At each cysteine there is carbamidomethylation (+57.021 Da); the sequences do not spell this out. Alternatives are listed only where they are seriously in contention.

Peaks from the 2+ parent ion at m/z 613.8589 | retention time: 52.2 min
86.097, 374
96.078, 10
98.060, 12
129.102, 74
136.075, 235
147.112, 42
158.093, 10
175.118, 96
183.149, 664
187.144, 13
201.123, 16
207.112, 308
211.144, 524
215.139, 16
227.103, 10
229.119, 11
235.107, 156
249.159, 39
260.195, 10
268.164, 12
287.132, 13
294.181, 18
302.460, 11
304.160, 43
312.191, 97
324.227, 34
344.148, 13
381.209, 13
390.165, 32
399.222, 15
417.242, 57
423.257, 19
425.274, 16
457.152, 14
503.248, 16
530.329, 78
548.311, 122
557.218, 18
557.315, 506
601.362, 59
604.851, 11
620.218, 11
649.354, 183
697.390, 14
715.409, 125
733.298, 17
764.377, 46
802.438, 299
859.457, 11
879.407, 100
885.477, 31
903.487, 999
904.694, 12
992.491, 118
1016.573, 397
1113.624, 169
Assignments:
  175.12 y(1) +R
  304.16 y(2) +E
  417.24 y(3) +I
  530.33 y(4) +I
  601.36 y(5) +A
  715.41 y(6) +N
  802.44 y(7) +S
  903.49 y(8) +T
  1016.57 y(9) +I
  1113.62 y(10) +P
  557.32 y(10)(2+)
  211.14 b(2) +IP
  324.23 b(3) +I
  425.27 b(4) +T
  697.39 b(7) +SNA
  158.09 y(1)-NH3
  287.13 y(2)-NH3
  885.48 y(8)-H2O
  548.31 y(10)-H2O(2+)
  183.15 a(2)
  604.85 precursor-H2O(2+)
  187.14 int IT-CO
  215.14 int IT
  294.18 int PIT-H2O
  312.19 int PIT
  399.22 int PITS
  86.10 immonium L/I
Top candidate: IPITSNAIIER - very strong
Modifications: none
Molecular formula: C54H95N15O17
Calculated mass: 1225.7030 Da
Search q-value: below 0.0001
Protein: Large ribosomal subunit protein uL30 (100122272, A0A7M7QV56)
Protein positions: 187-197
Protein's organism: Nasonia vitripennis
Order not fixed by the main ion series: none
Looks chimeric with: AYLDDPEYIK/2 at m/z 613.80, with y(1) 147.11, b(2) 235.11, y(2) 260.20, y(3) 423.26, y(5) 649.35, y(6) 764.38, y(7) 879.41, y(8) 992.49

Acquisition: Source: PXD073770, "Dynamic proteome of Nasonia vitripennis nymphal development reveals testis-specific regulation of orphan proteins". Material from Nasonia vitripennis was analysed. Peptides were generated by digestion with trypsin. Acquired on Q Exactive HF.